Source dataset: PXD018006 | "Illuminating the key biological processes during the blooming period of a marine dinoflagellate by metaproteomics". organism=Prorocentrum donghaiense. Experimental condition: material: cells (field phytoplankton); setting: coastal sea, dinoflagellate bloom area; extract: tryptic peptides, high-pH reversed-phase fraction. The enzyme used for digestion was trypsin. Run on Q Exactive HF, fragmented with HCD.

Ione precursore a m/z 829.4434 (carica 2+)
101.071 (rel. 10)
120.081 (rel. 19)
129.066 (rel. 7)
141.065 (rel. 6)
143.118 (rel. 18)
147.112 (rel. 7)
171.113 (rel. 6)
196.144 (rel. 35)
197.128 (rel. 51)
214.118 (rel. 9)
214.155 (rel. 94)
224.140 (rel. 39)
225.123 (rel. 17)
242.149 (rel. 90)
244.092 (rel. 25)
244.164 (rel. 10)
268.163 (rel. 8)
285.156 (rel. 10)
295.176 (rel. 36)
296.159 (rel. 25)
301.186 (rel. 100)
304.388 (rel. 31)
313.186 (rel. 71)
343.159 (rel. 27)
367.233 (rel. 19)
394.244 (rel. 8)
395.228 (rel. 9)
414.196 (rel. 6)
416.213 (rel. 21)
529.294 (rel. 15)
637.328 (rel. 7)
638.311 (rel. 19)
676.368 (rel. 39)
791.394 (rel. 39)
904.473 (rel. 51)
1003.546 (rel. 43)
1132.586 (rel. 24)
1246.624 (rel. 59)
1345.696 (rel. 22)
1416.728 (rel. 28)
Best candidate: unassigned
Neutral mass: 1656.872 Da